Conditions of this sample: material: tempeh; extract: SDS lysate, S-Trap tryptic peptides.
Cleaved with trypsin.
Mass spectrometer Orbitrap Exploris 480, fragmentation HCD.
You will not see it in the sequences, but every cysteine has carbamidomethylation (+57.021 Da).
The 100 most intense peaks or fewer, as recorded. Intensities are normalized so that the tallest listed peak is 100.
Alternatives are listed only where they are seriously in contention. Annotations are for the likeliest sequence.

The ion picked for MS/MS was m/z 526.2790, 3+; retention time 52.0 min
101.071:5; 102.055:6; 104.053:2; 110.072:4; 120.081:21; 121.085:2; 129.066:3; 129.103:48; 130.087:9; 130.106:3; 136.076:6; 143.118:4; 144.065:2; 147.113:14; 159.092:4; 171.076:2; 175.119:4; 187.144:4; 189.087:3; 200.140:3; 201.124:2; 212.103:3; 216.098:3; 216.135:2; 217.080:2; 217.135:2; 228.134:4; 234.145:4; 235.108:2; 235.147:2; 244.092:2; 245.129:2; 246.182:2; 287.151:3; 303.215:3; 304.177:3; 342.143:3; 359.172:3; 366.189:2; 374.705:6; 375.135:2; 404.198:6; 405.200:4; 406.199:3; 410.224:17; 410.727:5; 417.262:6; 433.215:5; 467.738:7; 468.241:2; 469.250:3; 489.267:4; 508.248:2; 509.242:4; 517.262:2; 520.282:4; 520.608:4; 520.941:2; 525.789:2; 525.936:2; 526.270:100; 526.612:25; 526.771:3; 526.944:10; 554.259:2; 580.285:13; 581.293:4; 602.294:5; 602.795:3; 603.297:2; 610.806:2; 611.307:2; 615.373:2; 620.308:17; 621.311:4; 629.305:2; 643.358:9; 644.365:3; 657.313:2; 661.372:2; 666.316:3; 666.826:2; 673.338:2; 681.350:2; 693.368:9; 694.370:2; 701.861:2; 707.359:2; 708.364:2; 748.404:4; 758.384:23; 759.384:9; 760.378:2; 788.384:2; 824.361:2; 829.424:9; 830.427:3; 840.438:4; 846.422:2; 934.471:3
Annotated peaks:
147.113  y1 +K
246.182  y2 +V
489.267  y4 +DQ
620.308  y5 +M
748.404  y6 +K
374.705  y6^2+
410.224  y7^2+ +A
934.471  y8 +N[Deamidated]
467.738  y8^2+
304.177  b2 +FR
417.262  b3 +L
643.358  b5 +PE
758.384  b6 +N[Deamidated]
829.424  b7 +A
602.294  b10^2+ +KMD
129.103  y1-18
130.087  y1-17
366.189  y6-17^2+
287.151  b2-17
200.140  internal AK
216.098  internal DQ-28
228.134  internal QV
244.092  internal DQ
375.135  internal MDQ
101.071  Q immonium
102.055  E immonium
104.053  M immonium
120.081  F immonium
121.085  F immonium M+1
130.106  y1-18 M+1
410.727  y7^2+ M+1
468.241  y8^2+ M+1
602.795  b10^2+ M+1
603.297  b10^2+ M+2
621.311  y5 M+1
644.365  b5 M+1
759.384  b6 M+1
830.427  b7 M+1
Suggested sequence: FRLPEN[Deamidated]AKMDQVK
Probability correct: 99%
Precursor error: +4.6 ppm
Matched intensity: 46%
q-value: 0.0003